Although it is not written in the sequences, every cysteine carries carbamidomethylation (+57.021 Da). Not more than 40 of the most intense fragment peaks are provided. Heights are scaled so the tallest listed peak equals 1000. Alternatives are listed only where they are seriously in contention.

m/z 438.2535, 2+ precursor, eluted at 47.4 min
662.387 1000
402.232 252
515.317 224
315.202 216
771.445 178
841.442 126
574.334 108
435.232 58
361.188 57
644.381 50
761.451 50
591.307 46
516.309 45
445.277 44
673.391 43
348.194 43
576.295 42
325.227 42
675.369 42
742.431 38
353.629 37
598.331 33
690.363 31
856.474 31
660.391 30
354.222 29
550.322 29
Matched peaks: y(3)+ (315.202); b(3)+ (361.188); y(4)+ (402.232); y(5)+ (515.317); y(6)-H2O+ (644.381); y(6)+ (662.387); y(7)+ (761.451)
Likeliest peptide: NVFLSPAK, 0.99
PTMs: none
Chemical formula: C41H66N10O11
Precursor error: +1.4 ppm
Backbone bonds with an ion: 5 of 7
Precursor neutral mass: 874.492 Da
Order not fixed by the main ion series: P6-K8

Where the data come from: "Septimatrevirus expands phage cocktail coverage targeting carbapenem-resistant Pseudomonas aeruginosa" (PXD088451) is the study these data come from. Digest: trypsin. MS instrument: timsTOF HT.